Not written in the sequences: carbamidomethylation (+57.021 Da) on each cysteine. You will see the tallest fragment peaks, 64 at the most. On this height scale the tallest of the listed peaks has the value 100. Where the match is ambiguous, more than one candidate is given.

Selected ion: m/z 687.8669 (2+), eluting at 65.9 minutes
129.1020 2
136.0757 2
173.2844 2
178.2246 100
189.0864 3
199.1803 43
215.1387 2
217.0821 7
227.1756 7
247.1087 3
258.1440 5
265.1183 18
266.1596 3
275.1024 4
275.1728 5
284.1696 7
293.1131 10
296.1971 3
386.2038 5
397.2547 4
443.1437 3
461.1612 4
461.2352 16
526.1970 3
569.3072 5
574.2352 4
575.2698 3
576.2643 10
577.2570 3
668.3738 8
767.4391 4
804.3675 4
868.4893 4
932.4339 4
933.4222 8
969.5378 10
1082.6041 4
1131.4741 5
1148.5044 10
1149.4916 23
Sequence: EYITTVVGDIHK
Reliability: 0.99
Not ruled out: none close
PTMs: none; Molecular formula: C62H99N15O20; Monoisotopic mass: 1373.7191 Da; Error: +0.1 ppm; Matched intensity: 22%; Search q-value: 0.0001; From protein: Putative ribosomal large subunit pseudouridine synthase SVR1, chloroplastic (SVR1, Q8L960); Order not fixed by the main ion series: E1-Y2, G8-D9, H11-K12
Interpreted peaks: 265.1183 is a2; 969.5378 is y9; 293.1131 is b2; 668.3738 is y6; 284.1696 is y2; 569.3072 is y5; 868.4893 is y8; 397.2547 is y3; 767.4391 is y7; 275.1024 is b2-H2O; 266.1596 is y2-H2O; 129.1020 is y1-H2O; 136.0757 is imm(Y)

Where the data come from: The sample derives from Arabidopsis thaliana. Sample details: strain: Col-0; method: IP-MS, 140 min gradient, Orbitrap. Protease for the digest: trypsin. Fragmentation = HCD.